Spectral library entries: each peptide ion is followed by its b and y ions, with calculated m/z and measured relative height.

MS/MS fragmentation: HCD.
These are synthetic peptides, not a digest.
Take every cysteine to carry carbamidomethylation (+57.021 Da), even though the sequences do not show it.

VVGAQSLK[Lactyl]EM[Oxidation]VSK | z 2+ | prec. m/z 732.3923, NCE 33
Mz 1364.709 Int 29 y12
Mz 1265.641 Int 1000 y11
Mz 1208.619 Int 134 y10
Mz 1137.582 Int 395 y9
Mz 1009.523 Int 995 y8
Mz 922.491 Int 400 y7
Mz 809.407 Int 636 y6
Mz 682.858 Int 47 y12(2+)
Mz 609.291 Int 426 y5
Mz 569.295 Int 62 y9(2+)
Mz 542.293 Int 39 b6
Mz 480.249 Int 274 y4
Mz 455.261 Int 65 b5
Mz 428.250 Int 21 b8(2+)
Mz 333.213 Int 171 y3
Mz 327.203 Int 178 b4
Mz 256.166 Int 729 b3
Mz 234.145 Int 355 y2
Mz 199.144 Int 639 b2
Mz 147.113 Int 131 y1

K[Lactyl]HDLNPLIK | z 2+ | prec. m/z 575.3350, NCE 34
Mz 1003.557 Int 65 b8
Mz 949.547 Int 99 y8
Mz 890.473 Int 277 b7
Mz 812.488 Int 324 y7
Mz 777.389 Int 86 b6
Mz 697.461 Int 83 y6
Mz 680.336 Int 1000 b5
Mz 584.377 Int 51 y5
Mz 566.293 Int 78 b4
Mz 475.277 Int 292 y8(2+)
Mz 470.334 Int 199 y4
Mz 453.209 Int 111 b3
Mz 445.740 Int 16 b7(2+)
Mz 389.198 Int 212 b6(2+)
Mz 340.672 Int 116 b5(2+)
Mz 338.182 Int 490 b2
Mz 260.197 Int 270 y2
Mz 147.113 Int 295 y1

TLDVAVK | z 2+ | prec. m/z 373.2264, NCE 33
Mz 644.398 Int 221 y6
Mz 531.314 Int 919 y5
Mz 416.287 Int 339 y4
Mz 330.166 Int 115 b3
Mz 317.218 Int 536 y3
Mz 246.181 Int 579 y2
Mz 215.139 Int 548 b2
Mz 147.113 Int 1000 y1

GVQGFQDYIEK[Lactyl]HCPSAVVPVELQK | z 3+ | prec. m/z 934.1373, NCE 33
Mz 1166.678 Int 430 y11
Mz 812.488 Int 338 y7
Mz 713.419 Int 1000 y6
Mz 517.298 Int 192 y4
Mz 388.255 Int 201 y3
Mz 342.177 Int 404 b4
Mz 285.156 Int 189 b3
Mz 275.171 Int 181 y2
Mz 157.097 Int 375 b2
Mz 147.113 Int 770 y1

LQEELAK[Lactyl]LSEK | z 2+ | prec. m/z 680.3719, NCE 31
Mz 1246.652 Int 18 y10
Mz 1118.594 Int 1000 y9
Mz 997.556 Int 3 b8
Mz 989.551 Int 338 y8
Mz 884.472 Int 8 b7
Mz 860.509 Int 269 y7
Mz 747.425 Int 524 y6
Mz 684.356 Int 34 b6
Mz 676.388 Int 309 y5
Mz 623.830 Int 51 y10(2+)
Mz 613.319 Int 27 b5
Mz 500.235 Int 82 b4
Mz 499.282 Int 4 b8(2+)
Mz 476.271 Int 384 y4
Mz 430.758 Int 32 y7(2+)
Mz 374.216 Int 6 y6(2+)
Mz 371.193 Int 199 b3
Mz 363.187 Int 265 y3
Mz 338.697 Int 7 y5(2+)
Mz 276.155 Int 55 y2
Mz 242.150 Int 930 b2
Mz 147.113 Int 181 y1

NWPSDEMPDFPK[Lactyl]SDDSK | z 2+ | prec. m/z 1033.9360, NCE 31
Mz 1766.743 Int 144 y15
Mz 1669.690 Int 47 y14
Mz 1603.673 Int 7 b13
Mz 1582.658 Int 7 y13
Mz 1338.588 Int 154 y11
Mz 1207.548 Int 1000 y10
Mz 1110.495 Int 46 y9
Mz 995.468 Int 162 y8
Mz 976.915 Int 112 y16(2+)
Mz 883.875 Int 522 y15(2+)
Mz 860.324 Int 53 b7
Mz 848.400 Int 544 y7
Mz 802.340 Int 9 b13(2+)
Mz 604.278 Int 11 y10(2+)
Mz 551.231 Int 175 y5
Mz 485.214 Int 59 b4
Mz 464.199 Int 60 y4
Mz 398.182 Int 78 b3
Mz 349.172 Int 130 y3
Mz 301.130 Int 430 b2
Mz 234.145 Int 175 y2
Mz 147.113 Int 91 y1

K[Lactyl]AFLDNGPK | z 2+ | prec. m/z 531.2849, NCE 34
Mz 861.446 Int 596 y8
Mz 818.404 Int 9 b7
Mz 790.409 Int 1000 y7
Mz 647.340 Int 9 b5
Mz 643.341 Int 281 y6
Mz 532.313 Int 7 b4
Mz 530.257 Int 193 y5
Mz 431.227 Int 30 y8(2+)
Mz 419.229 Int 195 b3
Mz 415.230 Int 243 y4
Mz 395.708 Int 11 y7(2+)
Mz 301.187 Int 138 y3
Mz 272.160 Int 241 b2
Mz 244.166 Int 811 y2
Mz 147.113 Int 55 y1

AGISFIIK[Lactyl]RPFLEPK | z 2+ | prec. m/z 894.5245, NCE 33
Mz 1546.899 Int 341 y12
Mz 1544.884 Int 548 b13
Mz 1459.867 Int 139 y11
Mz 1415.841 Int 107 b12
Mz 1312.799 Int 185 y10
Mz 1199.715 Int 292 y9
Mz 1086.631 Int 257 y8
Mz 1058.636 Int 135 b9
Mz 886.515 Int 141 y7
Mz 773.953 Int 73 y12(2+)
Mz 730.413 Int 97 y6
Mz 589.334 Int 80 b6
Mz 476.250 Int 139 b5
Mz 329.182 Int 100 b4
Mz 244.166 Int 1000 y2
Mz 242.150 Int 111 b3
Mz 147.113 Int 224 y1

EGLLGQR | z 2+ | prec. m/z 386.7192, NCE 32
Mz 643.389 Int 43 y6
Mz 598.320 Int 1 b6
Mz 586.367 Int 56 y5
Mz 473.283 Int 440 y4
Mz 470.261 Int 6 b5
Mz 360.199 Int 1000 y3
Mz 303.178 Int 71 y2
Mz 300.155 Int 48 b3
Mz 293.687 Int 10 y5(2+)
Mz 237.145 Int 59 y4(2+)
Mz 187.071 Int 119 b2
Mz 175.119 Int 176 y1